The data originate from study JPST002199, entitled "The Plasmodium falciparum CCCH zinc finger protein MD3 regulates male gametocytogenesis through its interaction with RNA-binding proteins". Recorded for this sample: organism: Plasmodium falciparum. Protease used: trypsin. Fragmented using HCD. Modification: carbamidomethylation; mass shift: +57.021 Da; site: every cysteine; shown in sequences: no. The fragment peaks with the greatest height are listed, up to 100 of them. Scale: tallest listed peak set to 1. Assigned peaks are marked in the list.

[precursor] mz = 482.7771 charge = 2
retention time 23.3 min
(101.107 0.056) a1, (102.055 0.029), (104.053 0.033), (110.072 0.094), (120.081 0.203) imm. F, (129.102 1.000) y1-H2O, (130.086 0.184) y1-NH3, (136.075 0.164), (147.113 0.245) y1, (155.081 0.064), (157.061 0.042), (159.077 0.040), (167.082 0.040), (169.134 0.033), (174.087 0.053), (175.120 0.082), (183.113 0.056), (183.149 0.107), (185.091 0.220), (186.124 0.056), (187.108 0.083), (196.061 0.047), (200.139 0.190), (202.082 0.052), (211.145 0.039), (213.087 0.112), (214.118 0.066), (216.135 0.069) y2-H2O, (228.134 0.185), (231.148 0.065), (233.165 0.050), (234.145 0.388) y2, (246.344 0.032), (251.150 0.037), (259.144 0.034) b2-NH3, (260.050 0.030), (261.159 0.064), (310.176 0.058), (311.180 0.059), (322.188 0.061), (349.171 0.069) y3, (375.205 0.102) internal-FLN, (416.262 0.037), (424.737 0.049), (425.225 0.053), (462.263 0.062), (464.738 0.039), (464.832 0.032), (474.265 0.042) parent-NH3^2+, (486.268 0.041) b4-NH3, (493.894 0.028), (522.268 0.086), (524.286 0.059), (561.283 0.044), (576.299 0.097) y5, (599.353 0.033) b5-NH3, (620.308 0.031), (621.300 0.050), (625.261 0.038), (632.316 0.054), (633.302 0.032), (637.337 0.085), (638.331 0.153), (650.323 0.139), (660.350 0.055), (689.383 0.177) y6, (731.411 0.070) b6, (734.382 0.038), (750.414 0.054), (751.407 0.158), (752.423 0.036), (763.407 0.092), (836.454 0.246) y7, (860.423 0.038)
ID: KFLNIDSK
Certainty: 99%
Mods: none
Elemental formula: C44H73N11O13
Precursor mass error: +0.7 ppm
Intensity explained: 44%
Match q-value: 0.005
Neutral mass: 963.540 Da
Termini: one end was not made by the enzyme